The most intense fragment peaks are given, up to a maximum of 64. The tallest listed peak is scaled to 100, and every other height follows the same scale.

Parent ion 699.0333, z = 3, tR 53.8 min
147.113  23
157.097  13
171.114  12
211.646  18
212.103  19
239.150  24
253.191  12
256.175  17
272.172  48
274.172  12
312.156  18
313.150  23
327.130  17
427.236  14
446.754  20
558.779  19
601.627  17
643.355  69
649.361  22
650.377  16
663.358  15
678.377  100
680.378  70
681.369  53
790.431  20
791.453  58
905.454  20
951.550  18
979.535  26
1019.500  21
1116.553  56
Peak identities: 147.113 y1 | 643.355 y5 | 790.431 y6 | 905.454 y7 | 1019.500 y8 | 1116.553 y9 | 558.779 y9^2+ | 256.175 b2 | 274.172 b5^2+ | 678.377 b6 | 791.453 b7 | 446.754 b8^2+ | 979.535 b9 | 239.150 b2-NH3 | 951.550 a9 | 212.103 internal PN | 327.130 internal PND
Best hit: VRPPPMLTSPNDFPNWVK 99%
Chemical formula: C97H147N25O25S
Calculated monoisotopic mass: 2094.0721 Da
Backbone bonds with an ion: 11 of 17
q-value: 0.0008
Peptide ends: one end was not made by the enzyme
Order taken from the database: V1-R2, P14-V17

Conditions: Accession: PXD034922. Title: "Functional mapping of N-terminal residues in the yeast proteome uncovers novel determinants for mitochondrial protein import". The sample is from Saccharomyces cerevisiae. Conditions of this sample: strain: BY4741; material: cells; genotype: ARD1-protein A tagged; treatment: bait Ard1p (NatA); extract: IgG affinity purification of translating ribosomes (sel-TRAP). Digestion: trypsin. Spectra were acquired by HCD fragmentation; the instrument was Q Exactive.